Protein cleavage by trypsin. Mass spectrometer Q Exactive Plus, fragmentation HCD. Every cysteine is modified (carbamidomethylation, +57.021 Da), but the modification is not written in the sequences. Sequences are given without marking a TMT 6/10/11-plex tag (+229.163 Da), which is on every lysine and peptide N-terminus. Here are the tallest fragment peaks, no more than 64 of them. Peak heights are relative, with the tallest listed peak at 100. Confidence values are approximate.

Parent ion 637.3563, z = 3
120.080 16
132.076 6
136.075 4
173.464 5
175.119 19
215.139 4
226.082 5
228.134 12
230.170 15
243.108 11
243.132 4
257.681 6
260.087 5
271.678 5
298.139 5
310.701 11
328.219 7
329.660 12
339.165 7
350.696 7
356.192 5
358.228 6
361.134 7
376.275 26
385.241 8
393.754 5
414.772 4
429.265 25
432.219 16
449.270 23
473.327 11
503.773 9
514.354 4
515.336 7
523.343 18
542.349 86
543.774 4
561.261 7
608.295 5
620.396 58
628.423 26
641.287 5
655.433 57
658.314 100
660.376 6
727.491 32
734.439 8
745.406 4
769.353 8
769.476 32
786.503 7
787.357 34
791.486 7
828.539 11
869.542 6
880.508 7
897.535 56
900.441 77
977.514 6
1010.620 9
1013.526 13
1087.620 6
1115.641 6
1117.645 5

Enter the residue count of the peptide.
15 residues long.

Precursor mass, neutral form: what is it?
It is 1909.047 Da, since (m/z − 1.00728) × 3 gives that value.

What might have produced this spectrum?
QAILNQILEPEAADR [almost certain]

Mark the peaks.
y(1) 175.12, int(LE-28) 215.14, int(LN) 228.13, tag ion 230.17, int(NQ) 243.11, int(LE) 243.13, int(PEA) 298.14, y(6)^2+ 329.66, int(LNQ) 356.19, b(1) 358.23, b(2) 429.27, y(4) 432.22, a(3) 514.35, b(3) 542.35, y(5) 561.26, y(6)-17 641.29, b(4) 655.43, y(6) 658.31, y(7)-18 769.35, b(5) 769.48, y(7) 787.36, a(6) 869.54, b(6)-17 880.51, b(6) 897.54, y(8) 900.44, b(7) 1010.62, y(9) 1013.53